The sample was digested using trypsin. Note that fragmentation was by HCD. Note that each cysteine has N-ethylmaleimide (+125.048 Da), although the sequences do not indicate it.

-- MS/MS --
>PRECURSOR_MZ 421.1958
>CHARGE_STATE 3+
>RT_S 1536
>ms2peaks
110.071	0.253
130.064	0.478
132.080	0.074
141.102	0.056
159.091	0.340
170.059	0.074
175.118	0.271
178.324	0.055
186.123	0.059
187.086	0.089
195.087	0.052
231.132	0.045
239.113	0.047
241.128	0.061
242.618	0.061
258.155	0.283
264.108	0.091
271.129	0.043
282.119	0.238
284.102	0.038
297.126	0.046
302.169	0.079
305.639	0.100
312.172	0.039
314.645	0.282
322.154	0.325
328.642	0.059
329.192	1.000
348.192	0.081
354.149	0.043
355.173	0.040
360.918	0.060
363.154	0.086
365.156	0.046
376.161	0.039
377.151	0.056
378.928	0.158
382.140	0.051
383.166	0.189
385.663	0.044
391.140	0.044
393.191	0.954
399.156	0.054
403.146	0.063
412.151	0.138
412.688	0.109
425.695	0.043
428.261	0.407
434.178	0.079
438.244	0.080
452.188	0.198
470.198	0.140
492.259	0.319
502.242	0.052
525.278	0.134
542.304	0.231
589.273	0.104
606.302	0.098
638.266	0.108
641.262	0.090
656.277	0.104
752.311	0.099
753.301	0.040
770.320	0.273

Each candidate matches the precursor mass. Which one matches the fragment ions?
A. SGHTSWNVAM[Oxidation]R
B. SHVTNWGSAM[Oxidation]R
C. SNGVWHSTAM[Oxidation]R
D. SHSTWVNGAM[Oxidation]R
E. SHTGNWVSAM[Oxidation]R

Answer: A
Matched b and y ion counts: 12 for A, 3 for B, 4 for C, 3 for D and 4 for E.

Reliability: 99%
Assignments: H immonium at 110.071 | W immonium at 159.091 | y(1)+ at 175.118 | internal GH at 195.087 | internal HT at 239.113 | y(2)-CH4SO+ at 258.155 | b(3)-H2O+ at 264.108 | b(3)+ at 282.119 | y(2)+ at 322.154 | b(6)++ at 328.642 | y(3)-CH4SO+ at 329.192 | a(4)+ at 355.173 | b(4)-H2O+ at 365.156 | y(3)-NH3+ at 376.161 | b(7)-NH3++ at 377.151 | b(4)+ at 383.166 | b(7)++ at 385.663 | y(3)+ at 393.191 | y(4)-CH4SO+ at 428.261 | b(5)-H2O+ at 452.188 | b(5)+ at 470.198 | y(4)+ at 492.259 | y(5)-CH4SO+ at 542.304 | y(5)-NH3+ at 589.273 | y(5)+ at 606.302 | b(6)-H2O+ at 638.266 | b(6)+ at 656.277 | b(7)-H2O+ at 752.311 | b(7)+ at 770.320